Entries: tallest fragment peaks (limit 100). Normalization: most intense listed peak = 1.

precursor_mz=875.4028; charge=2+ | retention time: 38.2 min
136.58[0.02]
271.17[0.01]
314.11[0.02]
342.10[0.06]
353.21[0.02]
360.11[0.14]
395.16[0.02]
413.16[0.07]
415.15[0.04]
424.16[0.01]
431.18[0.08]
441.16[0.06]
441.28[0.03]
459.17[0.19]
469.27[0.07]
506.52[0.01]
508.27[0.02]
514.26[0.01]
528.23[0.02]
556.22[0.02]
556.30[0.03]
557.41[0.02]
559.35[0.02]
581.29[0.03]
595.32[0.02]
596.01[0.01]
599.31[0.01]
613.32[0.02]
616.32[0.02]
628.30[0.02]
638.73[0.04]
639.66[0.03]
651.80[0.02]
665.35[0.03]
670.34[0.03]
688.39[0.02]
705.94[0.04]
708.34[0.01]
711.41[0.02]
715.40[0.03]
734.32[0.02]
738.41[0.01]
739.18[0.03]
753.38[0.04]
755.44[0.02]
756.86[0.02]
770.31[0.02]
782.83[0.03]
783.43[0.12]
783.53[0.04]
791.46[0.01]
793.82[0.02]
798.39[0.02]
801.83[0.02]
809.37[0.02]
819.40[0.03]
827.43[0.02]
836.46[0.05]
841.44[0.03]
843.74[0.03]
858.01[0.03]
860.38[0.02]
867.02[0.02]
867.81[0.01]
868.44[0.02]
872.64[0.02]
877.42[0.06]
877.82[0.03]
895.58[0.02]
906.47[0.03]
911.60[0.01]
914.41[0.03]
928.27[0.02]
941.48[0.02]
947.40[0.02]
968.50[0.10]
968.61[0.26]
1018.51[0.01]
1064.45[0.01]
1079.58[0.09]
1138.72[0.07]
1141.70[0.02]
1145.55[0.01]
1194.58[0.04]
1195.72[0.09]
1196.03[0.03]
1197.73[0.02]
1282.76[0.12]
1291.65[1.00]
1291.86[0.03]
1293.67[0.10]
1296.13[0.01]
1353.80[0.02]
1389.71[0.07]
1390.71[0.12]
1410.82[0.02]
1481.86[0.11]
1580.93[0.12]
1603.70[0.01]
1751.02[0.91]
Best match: EDDVPDPFFEDVVVK (confident)
Chemical formula: C80H116N16O28
Error: -13.4 ppm
Bonds covered: 8 of 14
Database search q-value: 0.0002
Organism: Periconia digitata
Residues whose order the peaks leave open: E1-D2, P7-F9, D11-V14
Ion assignments:
559.35,y5
688.39,y6
1079.58,y9
1194.58,y10
1291.65,y11
1390.71,y12
753.38,y13++
360.11,b3
459.17,b4
556.22,b5
1603.70,b14
342.10,b3-H2O
441.16,b4-H2O
431.18,a4
528.23,a5
Further peaks fit a co-eluting peptide: AVVAGASGGIGQPLSLLLK, charge 2, m/z 876.02; its peaks: b6 469.27, b7 556.30, b8 613.32, b9 670.34, b10 783.43, y7 783.53, y9 968.61, y13 1282.76, y14 1353.80, y15 1410.82, y16 1481.86, y17 1580.93

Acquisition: The sample originates from Periconia digitata. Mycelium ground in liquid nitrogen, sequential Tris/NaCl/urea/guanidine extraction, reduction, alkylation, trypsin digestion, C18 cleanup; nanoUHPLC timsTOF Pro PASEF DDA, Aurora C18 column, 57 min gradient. Proteins were digested with trypsin. Instrument: timsTOF Pro.